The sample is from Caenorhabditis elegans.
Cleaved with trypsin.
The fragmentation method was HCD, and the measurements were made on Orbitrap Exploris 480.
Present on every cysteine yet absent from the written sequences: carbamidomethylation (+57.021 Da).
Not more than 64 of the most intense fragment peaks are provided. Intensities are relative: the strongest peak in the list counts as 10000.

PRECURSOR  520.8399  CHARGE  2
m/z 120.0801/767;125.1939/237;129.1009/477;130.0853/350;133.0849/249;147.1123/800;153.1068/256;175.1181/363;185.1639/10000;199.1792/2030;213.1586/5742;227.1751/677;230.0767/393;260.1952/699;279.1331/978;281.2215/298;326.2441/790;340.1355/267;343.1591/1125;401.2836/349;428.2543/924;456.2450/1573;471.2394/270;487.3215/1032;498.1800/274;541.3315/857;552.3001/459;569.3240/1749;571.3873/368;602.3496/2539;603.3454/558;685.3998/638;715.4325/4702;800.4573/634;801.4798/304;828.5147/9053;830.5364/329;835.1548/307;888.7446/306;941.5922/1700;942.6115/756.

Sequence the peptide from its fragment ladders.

For precursor m/z 520.8399 and charge 2+: neutral mass 1039.665 Da.

y ladder, read from the C-terminal end, beginning with water plus a proton (19.018):
y1 147.1123: +128.0945 = K
y2 260.1952: +113.0829 = L/I
y4 487.3215: +227.1263 = possibly A + R, or L/I + N, or Q + V (order not shown)
y5 602.3496: +115.0281 = D
y6 715.4325: +113.0829 = L/I
y7 828.5147: +113.0822 = L/I
y8 941.5922: +113.0775 = L/I
Beyond the last y ion, up to the whole peptide (MH+): 99.08 = V

Starting from a proton (1.007), the b series reads from the N-terminus:
b2 213.1586: +212.1513 = possibly L/I + V (order not shown)
b3 326.2441: +113.0855 = L/I

Reading, N- to C-terminus: VLLLD<227.1263>LK (unresolved stretches are given as masses). L stands for leucine or isoleucine, which have the same mass.

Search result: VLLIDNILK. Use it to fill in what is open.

The gap of 227.1263 is NI, calculated 227.127.
Total: 1039.664 Da calculated, 1039.665 Da from the precursor.

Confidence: 99%
Fragment matches: y1-18 129.1009, y1-17 130.0853, y1 147.1123, a2 185.1639, int(LL-28) 199.1792, b2 213.1586, int(LL) 227.1751, int(DN) 230.0767, y2 260.1952, b3 326.2441, int(IDN) 343.1591, int(LIDN) 456.2450, y4 487.3215, y5 602.3496, y6 715.4325, y7 828.5147, y8 941.5922